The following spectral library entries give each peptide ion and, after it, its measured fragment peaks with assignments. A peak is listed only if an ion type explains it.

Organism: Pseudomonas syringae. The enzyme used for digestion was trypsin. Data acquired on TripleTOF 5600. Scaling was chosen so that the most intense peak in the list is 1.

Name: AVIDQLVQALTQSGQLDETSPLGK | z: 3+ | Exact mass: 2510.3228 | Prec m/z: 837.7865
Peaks
143.117 0.087 [a2]
171.111 0.100 [b2]
204.133 0.141 [y2]
230.112 0.104 [internal TQ]
244.092 0.063 [internal DQ]
284.196 0.096 [b3]
299.171 0.066 [internal VQA]
357.175 0.238 [internal IDQ]
414.267 0.702 [y4]
470.258 0.076 [internal IDQL]
501.301 0.214 [y5]
527.284 0.209 [b5]
602.350 0.211 [y6]
640.370 0.415 [b6]
731.390 0.251 [y7]
739.431 0.277 [b7]
846.419 1.000 [y8]
867.487 0.148 [b8]
921.500 0.061 [b9-NH3]
938.527 0.572 [b9]
959.507 0.517 [y9]
1051.609 0.203 [b10]
1087.557 0.169 [y10]
1144.587 0.625 [y11]
1152.654 0.060 [b11]
1213.602 0.069 [y12-H2O]
1231.617 0.506 [y12]
1280.701 0.066 [b12]
1342.656 0.092 [y13-NH3]
1359.680 0.099 [y13]
1460.723 0.155 [y14]
1754.907 0.066 [y17-H2O]
1772.881 0.071 [y17]
$$$$
Confidence: 0.99

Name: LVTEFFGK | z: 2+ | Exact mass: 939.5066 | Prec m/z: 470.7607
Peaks
120.079 0.086 [imm. F]
129.100 0.039 [y1-H2O]
147.115 0.058 [y1]
185.165 0.227 [a2]
213.158 0.187 [b2]
351.203 0.122 [y3]
378.166 0.067 [internal TEF]
461.763 0.082 [precursor-H2O(2+)]
498.266 0.157 [y4]
609.291 0.028 [y5-H2O]
627.311 0.102 [y5]
728.358 1.000 [y6]
809.414 0.047 [y7-H2O]
827.437 0.140 [y7]
$$$$
Confidence: 0.99

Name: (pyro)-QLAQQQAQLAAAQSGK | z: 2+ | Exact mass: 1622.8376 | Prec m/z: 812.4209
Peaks
291.166 0.466 [y3]
313.184 0.322 [internal LAQ]
328.161 0.273 [internal AQQ]
419.222 0.423 [y4]
424.227 0.427 [b4]
490.271 0.504 [y5]
552.272 0.462 [b5]
561.298 0.633 [y6]
632.339 0.669 [y7]
680.330 0.616 [b6]
745.416 0.830 [y8]
751.374 0.382 [b7]
803.917 0.330 [precursor-NH3(2+)]
861.433 0.308 [b8-H2O]
873.472 0.504 [y9]
944.502 0.616 [y10]
974.516 0.462 [b9-H2O]
992.518 1.000 [b9]
1055.543 0.262 [y11-NH3]
1063.557 0.284 [b10]
1072.566 0.915 [y11]
1183.588 0.423 [y12-NH3]
$$$$
Confidence: 0.99